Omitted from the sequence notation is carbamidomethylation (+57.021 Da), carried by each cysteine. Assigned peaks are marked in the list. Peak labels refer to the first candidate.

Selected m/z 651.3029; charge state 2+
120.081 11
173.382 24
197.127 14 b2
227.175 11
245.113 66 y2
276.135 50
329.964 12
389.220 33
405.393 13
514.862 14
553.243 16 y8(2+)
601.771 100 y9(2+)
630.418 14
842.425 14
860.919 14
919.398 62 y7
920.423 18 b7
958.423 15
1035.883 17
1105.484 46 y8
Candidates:
1) VPWCIYTHPE: 99%
Elemental formula: C61H84N14O16S; Share of listed intensity explained: 57%; Cleavages seen: 5 of 9; Protein match: Dihydrolipoyl dehydrogenase (lpdG, A0A0D8FY79); Location: 342-351; Stretches of unproven order: C4-T7, P9-E10

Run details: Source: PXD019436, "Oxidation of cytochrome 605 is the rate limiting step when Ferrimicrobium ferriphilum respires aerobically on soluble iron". Organism of origin: Ferrimicrobium acidiphilum DSM 19497. Conditions of this sample: strain: DSM 19497; material: cells. Protease: trypsin. MS2 spectra: HCD, acquired on Orbitrap Fusion.